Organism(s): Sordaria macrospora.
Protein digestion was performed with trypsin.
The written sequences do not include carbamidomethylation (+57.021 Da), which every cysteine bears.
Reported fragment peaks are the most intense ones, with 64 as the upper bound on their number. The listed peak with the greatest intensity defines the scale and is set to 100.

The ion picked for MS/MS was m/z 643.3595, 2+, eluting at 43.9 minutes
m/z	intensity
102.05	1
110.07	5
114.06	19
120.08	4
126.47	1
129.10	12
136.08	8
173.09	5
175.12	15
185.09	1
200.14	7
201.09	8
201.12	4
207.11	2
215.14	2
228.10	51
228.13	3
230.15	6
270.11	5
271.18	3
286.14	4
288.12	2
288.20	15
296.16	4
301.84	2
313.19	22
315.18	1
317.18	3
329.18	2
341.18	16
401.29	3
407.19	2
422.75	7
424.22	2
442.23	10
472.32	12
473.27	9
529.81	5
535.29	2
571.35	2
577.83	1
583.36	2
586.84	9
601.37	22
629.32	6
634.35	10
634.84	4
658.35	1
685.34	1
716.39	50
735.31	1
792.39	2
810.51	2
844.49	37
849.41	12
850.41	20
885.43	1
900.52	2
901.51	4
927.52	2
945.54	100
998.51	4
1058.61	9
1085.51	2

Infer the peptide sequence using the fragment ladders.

At charge 2+, a precursor m/z of 643.3595 gives a neutral mass of 1284.704 Da.

The y ladder begins at 19.018 (water plus a proton) and is read from the C-terminus:
y1 175.12: +156.10 = R
y2 288.20: +113.08 = L/I
y3 401.29: +113.09 = L/I
y4 472.32: +71.03 = A
y5 601.37: +129.05 = E
y6 716.39: +115.02 = D
y7 844.49: +128.10 = K
y8 945.54: +101.05 = T
y9 1058.61: +113.07 = L/I
From the final y ion to the full peptide (MH+): 227.10 = an open gap

Take a proton (1.007) as the start and read the b series from the N-terminus:
b1 114.06: +113.05 = A with the terminal +42.01
b2 228.10: +114.04 = N
b3 341.18: +113.08 = L/I
b4 442.23: +101.05 = T
b? 885.43: +443.20 = an open gap
b? 998.51: +113.08 = L/I
The last b ion falls 269.19 short of MH+ minus water, which corresponds to a gap that may be L/I + R (this step gives no order)

Assigned peptide (ac)-ANITKDEAIIR, theoretical mass 1284.704 Da. These steps cannot tell L from I.

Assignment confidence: almost certain, 99%
Fragment ions: 175.12 is y1 +R | 288.20 is y2 +I | 401.29 is y3 +I | 472.32 is y4 +A | 601.37 is y5 +E | 716.39 is y6 +D | 844.49 is y7 +K | 422.75 is y7^2+ | 945.54 is y8 +T | 473.27 is y8^2+ | 1058.61 is y9 +I | 529.81 is y9^2+ | 586.84 is y10^2+ +N | 114.06 is b1 +(ac)-A | 228.10 is b2 +N | 341.18 is b3 +I | 442.23 is b4 +T | 885.43 is b8 | 998.51 is b9 +I | 271.18 is y2-NH3 | 583.36 is y5-H2O | 927.52 is y8-H2O | 577.83 is y10-H2O^2+ | 424.22 is b4-H2O | 313.19 is a3 | 634.35 is precursor-H2O^2+ | 634.84 is precursor-NH3^2+ | 173.09 is int EA-CO | 200.14 is int NI-CO | 201.09 is int EA | 215.14 is int IT | 228.13 is int NI | 230.15 is int TK | 329.18 is int NIT | 102.05 is Imm-E